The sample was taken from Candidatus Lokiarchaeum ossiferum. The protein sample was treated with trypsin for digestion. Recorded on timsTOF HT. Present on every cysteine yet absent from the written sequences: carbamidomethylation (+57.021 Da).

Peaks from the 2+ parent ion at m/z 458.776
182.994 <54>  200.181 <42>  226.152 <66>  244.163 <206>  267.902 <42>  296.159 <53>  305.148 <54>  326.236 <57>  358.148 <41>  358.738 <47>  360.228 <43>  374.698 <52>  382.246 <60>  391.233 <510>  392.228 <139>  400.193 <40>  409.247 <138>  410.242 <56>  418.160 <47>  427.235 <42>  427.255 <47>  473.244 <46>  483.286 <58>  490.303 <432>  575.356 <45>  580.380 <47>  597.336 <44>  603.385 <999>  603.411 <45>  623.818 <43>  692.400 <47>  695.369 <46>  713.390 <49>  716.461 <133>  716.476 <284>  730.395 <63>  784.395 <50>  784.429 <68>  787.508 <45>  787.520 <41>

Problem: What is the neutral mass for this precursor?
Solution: Evaluating 2 × (m/z − 1.00728) gives 915.537 Da.

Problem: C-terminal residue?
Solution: K (lysine).

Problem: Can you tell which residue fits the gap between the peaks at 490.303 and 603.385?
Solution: Difference 113.082, in line with leucine or isoleucine (L/I) (residue mass 113.084).

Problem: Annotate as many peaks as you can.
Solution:
m/z 244.163: y2
m/z 391.233: y3
m/z 490.303: y4
m/z 603.385: y5
m/z 716.476: y6
m/z 358.738: y6²⁺
m/z 787.508: y7
m/z 427.255: b4
m/z 296.159: b3-H2O
m/z 409.247: b4-H2O
m/z 360.228: internal LVF

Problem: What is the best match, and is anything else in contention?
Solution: EAILVFPK
Posterior probability: 99%

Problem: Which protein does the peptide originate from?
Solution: Uncharacterized protein (NEF87_004038, A0ABY6HW53), residues 9 to 16.

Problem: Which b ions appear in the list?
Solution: b4.

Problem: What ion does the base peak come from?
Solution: The peak at m/z 603.385 is the ion y5, which here means the last 5 residues (LVFPK), charge 1+.